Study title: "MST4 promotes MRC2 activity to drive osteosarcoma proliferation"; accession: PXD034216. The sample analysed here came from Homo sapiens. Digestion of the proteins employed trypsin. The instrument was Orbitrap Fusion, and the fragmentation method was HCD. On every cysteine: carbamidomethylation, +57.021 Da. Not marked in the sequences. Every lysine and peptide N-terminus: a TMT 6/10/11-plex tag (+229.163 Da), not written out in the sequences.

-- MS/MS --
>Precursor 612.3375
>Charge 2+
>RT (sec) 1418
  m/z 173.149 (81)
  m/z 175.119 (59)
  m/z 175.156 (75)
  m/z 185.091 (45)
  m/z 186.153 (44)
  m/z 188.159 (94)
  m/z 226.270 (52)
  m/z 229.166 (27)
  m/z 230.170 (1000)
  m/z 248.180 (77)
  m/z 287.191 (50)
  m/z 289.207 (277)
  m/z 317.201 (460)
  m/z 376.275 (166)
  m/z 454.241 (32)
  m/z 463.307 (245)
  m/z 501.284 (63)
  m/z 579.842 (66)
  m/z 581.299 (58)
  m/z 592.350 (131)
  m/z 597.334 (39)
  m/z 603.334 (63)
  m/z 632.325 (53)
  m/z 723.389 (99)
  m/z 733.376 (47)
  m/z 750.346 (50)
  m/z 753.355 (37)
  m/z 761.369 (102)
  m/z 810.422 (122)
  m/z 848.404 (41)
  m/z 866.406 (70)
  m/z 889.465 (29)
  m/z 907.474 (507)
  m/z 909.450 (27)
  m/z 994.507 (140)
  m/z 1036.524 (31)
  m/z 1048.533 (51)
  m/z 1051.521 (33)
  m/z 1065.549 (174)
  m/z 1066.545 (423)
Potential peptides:
- SPSMESK, 99%
Matched intensity: 66%
Cleavages seen: 6 of 6
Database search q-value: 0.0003
From protein: Kinetochore-associated protein 1 (KNTC1, P50748)
Organism: Homo sapiens
Neutral mass: 1222.660 Da
Residues the ladder does not order: none
Assignments: 376.275 = y1 | 463.307 = y2 | 592.350 = y3 | 723.389 = y4 | 810.422 = y5 | 907.474 = y6 | 454.241 = y6(2+) | 317.201 = b1 | 501.284 = b3 | 632.325 = b4 | 761.369 = b5 | 848.404 = b6 | 889.465 = y6-H2O | 289.207 = a1 | 733.376 = a5 | 603.334 = precursor-H2O(2+) | 185.091 = PS internal | 230.170 = tag ion